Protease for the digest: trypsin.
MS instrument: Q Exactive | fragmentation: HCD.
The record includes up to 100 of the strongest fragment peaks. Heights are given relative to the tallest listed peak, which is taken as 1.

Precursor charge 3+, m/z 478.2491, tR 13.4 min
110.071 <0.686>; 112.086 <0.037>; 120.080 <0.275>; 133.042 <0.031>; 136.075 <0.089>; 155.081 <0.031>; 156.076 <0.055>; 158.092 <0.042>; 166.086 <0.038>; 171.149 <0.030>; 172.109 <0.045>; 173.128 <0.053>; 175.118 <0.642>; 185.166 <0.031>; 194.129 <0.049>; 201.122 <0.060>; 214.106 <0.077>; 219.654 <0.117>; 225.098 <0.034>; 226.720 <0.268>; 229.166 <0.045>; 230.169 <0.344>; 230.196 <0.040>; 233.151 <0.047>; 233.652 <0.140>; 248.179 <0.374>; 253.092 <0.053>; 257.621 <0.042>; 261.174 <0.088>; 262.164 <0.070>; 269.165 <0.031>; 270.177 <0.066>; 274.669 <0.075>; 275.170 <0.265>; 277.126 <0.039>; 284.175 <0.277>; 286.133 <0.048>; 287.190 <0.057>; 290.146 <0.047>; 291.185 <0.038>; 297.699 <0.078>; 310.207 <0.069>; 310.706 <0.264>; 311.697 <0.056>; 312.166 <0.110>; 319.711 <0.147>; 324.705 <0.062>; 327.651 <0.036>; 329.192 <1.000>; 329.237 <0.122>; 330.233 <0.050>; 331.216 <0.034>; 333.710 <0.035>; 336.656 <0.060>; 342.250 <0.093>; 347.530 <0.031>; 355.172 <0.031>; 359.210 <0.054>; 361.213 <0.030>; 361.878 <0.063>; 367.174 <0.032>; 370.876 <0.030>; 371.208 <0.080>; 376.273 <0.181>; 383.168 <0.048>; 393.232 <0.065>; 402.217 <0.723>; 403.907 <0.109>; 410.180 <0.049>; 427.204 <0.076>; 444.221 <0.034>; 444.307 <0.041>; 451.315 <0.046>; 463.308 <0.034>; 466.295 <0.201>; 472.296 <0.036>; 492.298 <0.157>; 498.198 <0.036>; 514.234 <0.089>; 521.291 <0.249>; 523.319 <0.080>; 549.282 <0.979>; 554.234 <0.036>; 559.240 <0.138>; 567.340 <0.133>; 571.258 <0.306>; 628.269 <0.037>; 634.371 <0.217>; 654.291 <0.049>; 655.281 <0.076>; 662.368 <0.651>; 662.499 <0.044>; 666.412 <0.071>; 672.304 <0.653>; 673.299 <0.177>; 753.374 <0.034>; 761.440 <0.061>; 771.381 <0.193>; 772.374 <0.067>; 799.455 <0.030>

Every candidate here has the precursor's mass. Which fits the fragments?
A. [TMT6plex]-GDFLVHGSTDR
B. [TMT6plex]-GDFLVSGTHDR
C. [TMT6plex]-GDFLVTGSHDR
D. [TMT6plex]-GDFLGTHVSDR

It's C: [TMT6plex]-GDFLVTGSHDR.

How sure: very strong
Ion assignments: 549.28: b3+ | 402.22: b2+ | 110.07: imm. H | 672.30: y6+ | 662.37: b4+ | 175.12: y1+ | 230.17: intact tag | 571.26: y5+ | 120.08: imm. F | 521.29: a3+ | 634.37: a4+ | 771.38: y7+ | 673.30: y6+ 13C | 514.23: y4+ | 214.11: y3++ | 427.20: y3+ | 655.28: y6-NH3+ | 772.37: y7+ 13C | 761.44: b5+ | 336.66: y6++ | 201.12: int VT | 287.19: b1+ | 173.13: int VT-CO | 253.09: int HD | 410.18: y3-NH3+ | 654.29: y6-H2O+ | 383.17: int TGSH | 286.13: y5++ | 290.15: y2+ | 158.09: y1-NH3+ | 257.62: y4++ | 277.13: y5-H2O++ | 112.09: imm. R-NH3 | 554.23: y5-NH3+ | 327.65: y6-H2O++ | 753.37: y7-H2O+ | 225.10: int SH